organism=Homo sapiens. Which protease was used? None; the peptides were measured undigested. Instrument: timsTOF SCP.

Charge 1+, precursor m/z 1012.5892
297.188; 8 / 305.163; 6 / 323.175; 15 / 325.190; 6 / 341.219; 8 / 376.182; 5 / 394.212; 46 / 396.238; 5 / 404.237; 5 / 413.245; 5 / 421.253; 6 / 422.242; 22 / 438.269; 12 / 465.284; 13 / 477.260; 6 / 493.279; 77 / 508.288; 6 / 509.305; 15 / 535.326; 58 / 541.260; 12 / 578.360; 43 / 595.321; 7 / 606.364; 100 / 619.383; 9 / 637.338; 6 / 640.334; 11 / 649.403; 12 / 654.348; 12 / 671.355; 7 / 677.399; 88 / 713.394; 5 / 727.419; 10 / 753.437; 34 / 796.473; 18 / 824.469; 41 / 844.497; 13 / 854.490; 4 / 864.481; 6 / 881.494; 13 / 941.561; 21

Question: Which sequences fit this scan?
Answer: APPQVLAFGL, 0.99

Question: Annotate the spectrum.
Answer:
* 323.18 = int(PPQ)
* 325.19 = int(PQV)
* 341.22 = int(QVL)
* 394.21 = b(4)
* 422.24 = int(PPQV)
* 438.27 = int(PQVL)
* 465.28 = a(5)
* 493.28 = b(5)
* 509.31 = int(PQVLA)
* 535.33 = int(PPQVL)
* 606.36 = b(6)
* 619.38 = y(6)
* 649.40 = a(7)
* 677.40 = b(7)
* 796.47 = a(8)
* 824.47 = b(8)
* 844.50 = y(8)
* 881.49 = b(9)
* 941.56 = y(9)

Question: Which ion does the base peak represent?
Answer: That peak, m/z 606.364, is b(6): the first 6 residues (APPQVL), charge 1+.

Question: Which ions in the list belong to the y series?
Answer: y6, y8 and y9.

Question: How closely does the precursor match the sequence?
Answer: The calculated m/z equals 1012.5826; accordingly, the error equals +6.5 ppm.